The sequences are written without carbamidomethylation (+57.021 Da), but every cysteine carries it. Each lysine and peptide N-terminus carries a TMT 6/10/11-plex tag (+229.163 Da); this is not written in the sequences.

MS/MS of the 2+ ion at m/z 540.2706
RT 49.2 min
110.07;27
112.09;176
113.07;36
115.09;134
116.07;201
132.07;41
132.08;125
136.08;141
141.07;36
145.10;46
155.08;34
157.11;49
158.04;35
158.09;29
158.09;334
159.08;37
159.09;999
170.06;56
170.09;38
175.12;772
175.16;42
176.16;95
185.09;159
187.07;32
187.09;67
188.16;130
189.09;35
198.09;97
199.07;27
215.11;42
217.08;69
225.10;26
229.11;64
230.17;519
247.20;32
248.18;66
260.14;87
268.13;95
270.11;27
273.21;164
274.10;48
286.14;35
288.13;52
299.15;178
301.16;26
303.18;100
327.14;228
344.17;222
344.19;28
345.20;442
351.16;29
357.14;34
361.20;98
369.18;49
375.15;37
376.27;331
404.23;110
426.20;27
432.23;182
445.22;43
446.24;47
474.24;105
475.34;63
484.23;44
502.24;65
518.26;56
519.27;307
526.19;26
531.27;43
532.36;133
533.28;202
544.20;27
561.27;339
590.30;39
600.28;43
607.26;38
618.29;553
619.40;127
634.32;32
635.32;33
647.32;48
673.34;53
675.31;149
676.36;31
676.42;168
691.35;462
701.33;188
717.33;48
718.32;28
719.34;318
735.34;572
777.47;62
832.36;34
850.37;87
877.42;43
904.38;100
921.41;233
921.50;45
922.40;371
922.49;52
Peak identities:
175.12: y1
361.20: y2
519.27: y4
260.14: y4++
735.34: y6
345.20: b1
432.23: b2
561.27: b3
618.29: b4
719.34: b5
157.11: y1-H2O
158.09: y1-NH3
344.17: y2-NH3
445.22: y3-NH3
502.24: y4-NH3
717.33: y6-H2O
718.32: y6-NH3
600.28: b4-H2O
701.33: b5-H2O
404.23: a2
533.28: a3
590.30: a4
691.35: a5
531.27: parent-H2O++
141.07: int. GT-H2O
159.08: int. GT
187.07: int. EG
189.09: int. SE-CO
199.07: int. SE-H2O
217.08: int. SE
274.10: int. SEG
288.13: int. TW
375.15: int. SEGT
112.09: immonium R-NH3
159.09: immonium W
230.17: tag ion
ID: DSEGTWR
Conf.: 0.99
Modifications: only the fixed ones
Monoisotopic mass: 1078.5246 Da
Precursor error: +1.9 ppm
Share of listed intensity explained: 59%
Bond coverage: 6 of 6
Protein: Eukaryotic translation initiation factor 3 subunit A (EIF3A, Q14152)
Residues: 894-900
Species: Homo sapiens
Observed mass: 1078.527 Da

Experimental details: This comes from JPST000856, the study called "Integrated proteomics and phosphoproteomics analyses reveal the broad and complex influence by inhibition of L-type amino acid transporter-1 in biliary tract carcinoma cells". The sample comes from Homo sapiens. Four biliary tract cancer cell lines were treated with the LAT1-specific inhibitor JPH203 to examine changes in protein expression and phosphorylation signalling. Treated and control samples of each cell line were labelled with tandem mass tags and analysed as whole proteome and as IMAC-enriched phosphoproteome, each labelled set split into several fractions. The sample: strain: KKU-213; material: biliary tract cancer cells; extract: whole proteome. Proteolytic enzyme: trypsin. Acquisition was done on Q Exactive.